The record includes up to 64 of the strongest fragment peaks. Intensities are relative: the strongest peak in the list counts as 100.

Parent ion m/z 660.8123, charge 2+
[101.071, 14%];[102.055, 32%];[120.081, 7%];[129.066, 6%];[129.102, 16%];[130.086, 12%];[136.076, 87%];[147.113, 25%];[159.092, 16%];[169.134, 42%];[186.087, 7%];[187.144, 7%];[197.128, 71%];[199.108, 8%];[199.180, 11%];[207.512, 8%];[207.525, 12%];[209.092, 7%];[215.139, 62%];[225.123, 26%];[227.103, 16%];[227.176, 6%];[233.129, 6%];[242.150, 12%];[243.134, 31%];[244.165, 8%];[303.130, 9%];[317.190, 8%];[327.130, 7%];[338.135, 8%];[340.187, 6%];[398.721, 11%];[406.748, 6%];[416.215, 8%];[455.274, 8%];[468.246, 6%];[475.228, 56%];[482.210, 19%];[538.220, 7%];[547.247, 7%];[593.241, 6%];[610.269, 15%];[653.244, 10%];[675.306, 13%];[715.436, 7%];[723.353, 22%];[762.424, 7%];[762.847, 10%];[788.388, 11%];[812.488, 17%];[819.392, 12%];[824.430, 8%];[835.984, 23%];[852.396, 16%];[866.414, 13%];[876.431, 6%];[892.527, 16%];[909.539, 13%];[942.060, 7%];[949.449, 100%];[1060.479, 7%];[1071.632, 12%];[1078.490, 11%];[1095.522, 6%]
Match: ELEPELQC[Methylthio]SVK - 99%
Mods: methylthio (MMTS) blocking on C8
Molecular formula: C55H93N13O20S2
Explained intensity: 48%
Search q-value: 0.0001
Protein: LINE-1 type transposase domain-containing protein 1 (L1td1, Q587J6)
Residues: 231-241
Taxon: Mus musculus
Measured neutral mass: 1319.610 Da
Residues the ladder does not order: E1-L2, C8-V10
Explained peaks: {"101.07": "immonium Q", "102.06": "a1", "129.10": "y1-H2O", "130.09": "y1-NH3", "147.11": "y1", "199.11": "EP-CO internal", "209.09": "EP-H2O internal", "215.14": "a2", "225.12": "b2-H2O", "227.10": "EP internal", "242.15": "LQ internal", "243.13": "b2", "340.19": "LEP internal", "468.25": "PELQ internal", "475.23": "y8++", "482.21": "y4", "593.24": "y5-NH3", "610.27": "y5", "723.35": "y6", "852.40": "y7", "949.45": "y8", "1060.48": "y9-H2O", "1078.49": "y9"}

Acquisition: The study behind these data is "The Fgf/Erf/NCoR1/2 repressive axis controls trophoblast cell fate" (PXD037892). Taxon: Mus musculus. Anti-FLAG M2 co-immunoprecipitation from nuclear extracts of Tbl1x-3xFlag trophoblast stem cells; on-bead trypsin/LysC digestion; nano RSLC coupled to Orbitrap Fusion Lumos or Q Exactive HF. The sample: strain: TSGFP trophoblast stem cell line; material: trophoblast stem cells; genotype: Tbl1x-3xFlag overexpression; treatment: PD0325901; dose: 3 µM; extract: anti-FLAG co-immunoprecipitation of nuclear extract, on-bead digest; method: Q Exactive HF. Cleavage enzyme: trypsin. Note that fragmentation was by HCD.